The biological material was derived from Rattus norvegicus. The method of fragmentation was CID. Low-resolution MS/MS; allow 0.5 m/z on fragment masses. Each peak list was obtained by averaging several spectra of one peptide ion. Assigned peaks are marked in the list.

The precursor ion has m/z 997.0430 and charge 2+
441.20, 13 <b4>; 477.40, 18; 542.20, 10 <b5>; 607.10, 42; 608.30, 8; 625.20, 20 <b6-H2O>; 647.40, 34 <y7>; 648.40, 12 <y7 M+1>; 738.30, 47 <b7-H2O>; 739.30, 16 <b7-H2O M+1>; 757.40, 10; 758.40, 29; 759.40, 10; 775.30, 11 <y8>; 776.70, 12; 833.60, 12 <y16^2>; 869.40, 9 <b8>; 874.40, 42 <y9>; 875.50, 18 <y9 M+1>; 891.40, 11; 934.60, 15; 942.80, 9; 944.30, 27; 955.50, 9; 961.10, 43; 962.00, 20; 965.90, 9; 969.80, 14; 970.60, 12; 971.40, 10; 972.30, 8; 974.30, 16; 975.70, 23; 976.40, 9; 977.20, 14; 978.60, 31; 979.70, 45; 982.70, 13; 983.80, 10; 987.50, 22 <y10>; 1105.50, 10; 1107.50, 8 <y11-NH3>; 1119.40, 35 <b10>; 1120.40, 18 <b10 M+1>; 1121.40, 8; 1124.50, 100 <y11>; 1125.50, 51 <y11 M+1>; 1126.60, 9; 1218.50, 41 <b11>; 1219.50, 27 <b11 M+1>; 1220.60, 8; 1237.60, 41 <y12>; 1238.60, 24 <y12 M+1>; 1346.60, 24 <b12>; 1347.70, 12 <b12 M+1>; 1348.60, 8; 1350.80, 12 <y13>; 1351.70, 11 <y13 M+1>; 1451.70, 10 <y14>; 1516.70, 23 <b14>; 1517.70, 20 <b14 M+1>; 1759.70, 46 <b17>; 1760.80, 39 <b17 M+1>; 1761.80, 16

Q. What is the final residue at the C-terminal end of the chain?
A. That is lysine (K).

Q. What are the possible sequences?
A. C(pyrocam)AILTTLIHLVQGLGADSK (0.99)